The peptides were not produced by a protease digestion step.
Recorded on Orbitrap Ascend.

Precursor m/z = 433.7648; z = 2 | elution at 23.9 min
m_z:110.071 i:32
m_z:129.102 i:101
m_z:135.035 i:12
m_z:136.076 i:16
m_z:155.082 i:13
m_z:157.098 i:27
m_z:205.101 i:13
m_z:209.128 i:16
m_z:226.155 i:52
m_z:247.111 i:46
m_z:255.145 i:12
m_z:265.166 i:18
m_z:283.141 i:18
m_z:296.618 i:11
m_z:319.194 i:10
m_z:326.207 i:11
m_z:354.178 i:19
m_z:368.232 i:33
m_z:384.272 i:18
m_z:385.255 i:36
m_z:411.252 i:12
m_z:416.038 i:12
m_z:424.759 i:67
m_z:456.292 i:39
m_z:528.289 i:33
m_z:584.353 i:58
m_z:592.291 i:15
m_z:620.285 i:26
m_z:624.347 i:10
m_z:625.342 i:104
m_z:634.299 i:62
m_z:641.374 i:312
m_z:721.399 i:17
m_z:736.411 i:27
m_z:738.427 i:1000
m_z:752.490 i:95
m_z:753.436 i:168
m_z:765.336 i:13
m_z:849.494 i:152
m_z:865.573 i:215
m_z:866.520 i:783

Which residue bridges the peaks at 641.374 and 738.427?
The match is proline (P): gap 97.053, residue mass 97.053.

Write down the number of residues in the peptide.
8 residues long.

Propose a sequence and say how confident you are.
KPGQAPRL [99%]

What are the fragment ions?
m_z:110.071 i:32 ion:?
m_z:129.102 i:101 ion:?
m_z:135.035 i:12 ion:?
m_z:136.076 i:16 ion:?
m_z:155.082 i:13 ion:int PG
m_z:157.098 i:27 ion:?
m_z:205.101 i:13 ion:?
m_z:209.128 i:16 ion:b2-NH3
m_z:226.155 i:52 ion:b2
m_z:247.111 i:46 ion:?
m_z:255.145 i:12 ion:?
m_z:265.166 i:18 ion:b3-H2O
m_z:283.141 i:18 ion:int PGQ
m_z:296.618 i:11 ion:?
m_z:319.194 i:10 ion:?
m_z:326.207 i:11 ion:?
m_z:354.178 i:19 ion:int PGQA
m_z:368.232 i:33 ion:y3-NH3
m_z:384.272 i:18 ion:?
m_z:385.255 i:36 ion:y3
m_z:411.252 i:12 ion:?
m_z:416.038 i:12 ion:?
m_z:424.759 i:67 ion:parent-H2O 2+
m_z:456.292 i:39 ion:y4
m_z:528.289 i:33 ion:?
m_z:584.353 i:58 ion:y5
m_z:592.291 i:15 ion:?
m_z:620.285 i:26 ion:?
m_z:624.347 i:10 ion:y6-NH3
m_z:625.342 i:104 ion:?
m_z:634.299 i:62 ion:?
m_z:641.374 i:312 ion:y6
m_z:721.399 i:17 ion:y7-NH3
m_z:736.411 i:27 ion:?
m_z:738.427 i:1000 ion:y7
m_z:752.490 i:95 ion:?
m_z:753.436 i:168 ion:?
m_z:765.336 i:13 ion:?
m_z:849.494 i:152 ion:?
m_z:865.573 i:215 ion:?
m_z:866.520 i:783 ion:parent

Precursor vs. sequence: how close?
The mass error is +1.9 ppm, as the calculated m/z is 433.7640.

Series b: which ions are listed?
b2.

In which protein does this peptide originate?
Immunoglobulin kappa variable 3D-7 (IGKV3D-7, A0A0C4DH55), residues 63 to 70; the same sequence is also encoded elsewhere (other genes: 6).